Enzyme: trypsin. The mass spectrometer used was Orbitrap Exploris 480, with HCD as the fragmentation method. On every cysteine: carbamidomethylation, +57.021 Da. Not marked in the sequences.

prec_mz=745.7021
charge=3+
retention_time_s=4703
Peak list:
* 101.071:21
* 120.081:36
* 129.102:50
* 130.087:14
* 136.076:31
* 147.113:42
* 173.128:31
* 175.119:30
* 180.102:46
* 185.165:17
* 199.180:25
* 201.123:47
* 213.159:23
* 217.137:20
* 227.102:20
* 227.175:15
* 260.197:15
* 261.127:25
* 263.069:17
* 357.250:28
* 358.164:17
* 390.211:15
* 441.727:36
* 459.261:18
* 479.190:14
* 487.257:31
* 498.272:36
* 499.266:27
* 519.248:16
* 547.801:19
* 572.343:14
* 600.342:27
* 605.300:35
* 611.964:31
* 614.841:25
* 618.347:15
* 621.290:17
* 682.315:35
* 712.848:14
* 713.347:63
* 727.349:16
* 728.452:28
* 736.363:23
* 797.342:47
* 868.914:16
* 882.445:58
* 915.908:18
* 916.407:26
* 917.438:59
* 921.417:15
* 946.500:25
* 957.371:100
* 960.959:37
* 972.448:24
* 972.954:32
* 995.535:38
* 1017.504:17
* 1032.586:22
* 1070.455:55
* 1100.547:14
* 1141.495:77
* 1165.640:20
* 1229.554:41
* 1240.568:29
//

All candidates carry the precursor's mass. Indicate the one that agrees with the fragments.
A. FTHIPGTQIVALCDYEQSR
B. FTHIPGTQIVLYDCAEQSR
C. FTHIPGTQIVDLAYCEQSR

A fits best. b and y ion matches: 18 for A, 12 for B and 12 for C.

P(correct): 99%
Interpreted peaks: 957.371 [y7]; 1141.495 [y9]; 882.445 [b8]; 1070.455 [y8]; 797.342 [y6]; 995.535 [b9]; 120.081 [immonium F]; 498.272 [b9++]; 441.727 [b8++]; 682.315 [y5]; 136.076 [immonium Y]; 175.119 [y1]; 1240.568 [y10]; 499.266 [b4]; 101.071 [immonium Q]; 1165.640 [b11]; 547.801 [b10++]; 519.248 [y4]; 868.914 [y15++]; 390.211 [y3]; 479.190 [y7++]